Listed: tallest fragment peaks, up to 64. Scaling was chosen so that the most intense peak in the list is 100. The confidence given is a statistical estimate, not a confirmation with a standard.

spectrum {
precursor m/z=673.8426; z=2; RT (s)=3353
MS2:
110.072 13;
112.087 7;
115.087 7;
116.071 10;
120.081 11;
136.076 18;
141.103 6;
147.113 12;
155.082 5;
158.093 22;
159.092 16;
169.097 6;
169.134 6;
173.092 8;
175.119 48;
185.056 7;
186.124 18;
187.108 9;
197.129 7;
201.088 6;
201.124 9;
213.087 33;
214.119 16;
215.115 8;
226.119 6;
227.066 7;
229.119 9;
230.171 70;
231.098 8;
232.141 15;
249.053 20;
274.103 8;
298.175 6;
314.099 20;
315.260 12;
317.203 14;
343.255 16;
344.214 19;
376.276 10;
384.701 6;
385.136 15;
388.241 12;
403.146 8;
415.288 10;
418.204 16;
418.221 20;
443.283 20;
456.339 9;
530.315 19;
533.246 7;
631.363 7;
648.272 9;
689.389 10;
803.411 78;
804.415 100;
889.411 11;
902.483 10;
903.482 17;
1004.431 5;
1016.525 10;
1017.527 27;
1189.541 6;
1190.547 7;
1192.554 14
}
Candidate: (+229.16)-LLQDDDGEGR [good]
Mods: a TMT 6/10/11-plex tag on the N-terminus
Molecular formula: C52[13C]4H92N15[15N]O22
Calculated mass: 1345.6677 Da
Error: +2.2 ppm
Share of listed intensity explained: 23%
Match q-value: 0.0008
Precursor neutral mass: 1345.671 Da
Annotation:
R-NH3 immonium: 112.087
y1-NH3+: 158.093
y1+: 175.119
y2-NH3+: 215.115
whole tag: 230.171
y2+: 232.141
a1+: 315.260
b1+: 343.255
y4+: 418.204
b2+: 456.339
y9+: 1004.431

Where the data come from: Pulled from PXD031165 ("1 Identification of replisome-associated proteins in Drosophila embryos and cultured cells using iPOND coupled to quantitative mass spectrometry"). In terms of species, the sample is from Drosophila melanogaster. Experimental condition: extract: iPOND streptavidin pull-down of EdU-labelled nascent chromatin; multiplexed conditions: EdU pulse and thymidine chase replicates. Proteins were proteolysed with trypsin. Tandem mass spectra were obtained by HCD.